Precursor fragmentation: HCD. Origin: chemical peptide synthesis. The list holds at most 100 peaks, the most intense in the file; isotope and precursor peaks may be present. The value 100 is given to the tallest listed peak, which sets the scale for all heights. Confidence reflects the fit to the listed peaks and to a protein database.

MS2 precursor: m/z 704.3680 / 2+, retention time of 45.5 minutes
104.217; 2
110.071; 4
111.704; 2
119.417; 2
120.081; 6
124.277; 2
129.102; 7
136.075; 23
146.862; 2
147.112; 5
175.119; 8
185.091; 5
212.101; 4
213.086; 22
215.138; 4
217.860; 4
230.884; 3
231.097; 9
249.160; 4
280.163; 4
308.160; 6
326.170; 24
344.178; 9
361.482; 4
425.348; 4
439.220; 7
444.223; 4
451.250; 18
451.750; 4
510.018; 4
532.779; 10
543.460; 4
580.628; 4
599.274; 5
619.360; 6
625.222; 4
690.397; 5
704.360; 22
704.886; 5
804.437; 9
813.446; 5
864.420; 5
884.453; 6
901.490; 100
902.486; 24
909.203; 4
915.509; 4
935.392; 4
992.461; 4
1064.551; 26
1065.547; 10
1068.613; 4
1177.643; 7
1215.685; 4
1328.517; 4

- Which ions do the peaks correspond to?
  175.119 y1
619.360 y5
690.397 y6
804.437 y7
901.490 y8
451.250 y8^2
1064.551 y9
532.779 y9^2
1177.643 y10
231.097 b2
344.178 b3
884.453 y8-17
213.086 b2-18
326.170 b3-18
212.101 internal PN
215.138 internal TI
136.075 imm. Y
451.750 y8^2 M+1
902.486 y8 M+1
1065.547 y9 M+1

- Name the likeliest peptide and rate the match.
  ETIYPNASLLMR
Probability correct: 99%

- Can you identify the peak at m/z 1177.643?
  m/z 1177.643 is labelled y10, which refers to the last 10 residues (IYPNASLLMR), charge 1+.

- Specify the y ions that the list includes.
  y1, y5, y6, y7, y8, y9 and y10.

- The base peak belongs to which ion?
  The ion observed at m/z 901.490 is y8. It represents the last 8 residues (PNASLLMR), charge 1+.